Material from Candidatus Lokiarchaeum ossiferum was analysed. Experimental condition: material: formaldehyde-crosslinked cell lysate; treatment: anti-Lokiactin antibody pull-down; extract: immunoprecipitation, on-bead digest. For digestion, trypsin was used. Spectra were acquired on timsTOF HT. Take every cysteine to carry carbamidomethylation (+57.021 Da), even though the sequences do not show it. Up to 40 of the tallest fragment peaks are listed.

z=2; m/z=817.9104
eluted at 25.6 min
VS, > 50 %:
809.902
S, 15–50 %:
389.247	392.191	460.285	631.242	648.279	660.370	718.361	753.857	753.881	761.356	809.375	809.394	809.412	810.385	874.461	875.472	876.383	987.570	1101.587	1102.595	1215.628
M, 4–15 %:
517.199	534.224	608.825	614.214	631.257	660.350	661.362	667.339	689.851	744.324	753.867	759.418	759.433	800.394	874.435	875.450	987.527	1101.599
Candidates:
1. AGAGYNNIDVEAANKK, firm
Chemical formula: C69H111N21O25; Error: +0.2 ppm; Intensity explained: 53%; Cleavages seen: 11 of 15; Protein match: Glyoxylate reductase (NEF87_002044, A0ABY6HQJ2); Residues: 75-90; Order taken from the database: A1-G2, E11-A12, N14-K16
Peak labels: 875.472: y8 iso1 | 874.461: y8 | 809.394: precursor-NH3²⁺ | 718.361: y13²⁺ | 876.383: b9 | 753.881: y14²⁺ | 631.242: b7-NH3 | 1215.628: y11 | 761.356: b8 | 460.285: y4 | 660.370: y6 | 1102.595: y10 iso1 | 648.279: b7 | 1101.587: y10 | 389.247: y3 | 534.224: b6 | 744.324: b8-NH3 | 759.433: y7 | 517.199: b6-NH3 | 689.851: y12²⁺